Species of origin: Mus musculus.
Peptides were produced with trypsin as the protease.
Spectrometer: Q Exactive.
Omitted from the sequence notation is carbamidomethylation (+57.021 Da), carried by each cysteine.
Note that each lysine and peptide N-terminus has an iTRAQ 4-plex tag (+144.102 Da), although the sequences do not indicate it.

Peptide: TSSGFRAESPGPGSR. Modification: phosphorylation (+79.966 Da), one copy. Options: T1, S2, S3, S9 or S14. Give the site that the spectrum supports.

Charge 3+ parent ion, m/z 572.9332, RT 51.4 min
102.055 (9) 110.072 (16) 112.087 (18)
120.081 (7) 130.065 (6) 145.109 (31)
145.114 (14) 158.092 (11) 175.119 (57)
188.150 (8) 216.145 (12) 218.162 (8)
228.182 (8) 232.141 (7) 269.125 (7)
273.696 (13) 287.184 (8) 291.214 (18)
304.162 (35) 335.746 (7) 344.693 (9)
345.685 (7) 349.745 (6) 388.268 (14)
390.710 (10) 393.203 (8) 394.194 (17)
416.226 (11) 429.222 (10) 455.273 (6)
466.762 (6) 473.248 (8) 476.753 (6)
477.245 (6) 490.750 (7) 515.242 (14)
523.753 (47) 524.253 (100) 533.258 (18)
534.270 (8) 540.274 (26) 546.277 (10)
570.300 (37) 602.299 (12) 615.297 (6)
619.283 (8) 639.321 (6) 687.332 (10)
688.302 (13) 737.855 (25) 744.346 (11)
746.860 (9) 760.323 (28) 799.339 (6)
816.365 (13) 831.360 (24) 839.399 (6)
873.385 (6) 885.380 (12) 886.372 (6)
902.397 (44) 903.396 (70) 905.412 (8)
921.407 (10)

The signal assigned to y4 at 416.226, y5 at 473.248 and y6 at 570.300 is compatible with S9 and not with S14. Compatible with b6++ at 390.710, b4 at 477.245 and b8++ at 490.750: S9. Not compatible: S3. ion(s): b6++ at 390.710, b4 at 477.245 and b8++ at 490.750 | fits: S9 | does not fit: S2. S9 is the site: TSSGFRAES[Phospho]PGPGSR.

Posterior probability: 0.99
Fragment ions:
102.055 immonium E
112.087 immonium R-NH3
120.081 immonium F
145.109 whole tag
158.092 y1-NH3
175.119 y1
218.162 a1
390.710 b6++
416.226 y4
473.248 y5
477.245 b4
490.750 b8++
540.274 parent-H3PO4+++
570.300 y6
602.299 b11-H3PO4++
639.321 y7-H3PO4
687.332 y14-H3PO4++
839.399 y9-H3PO4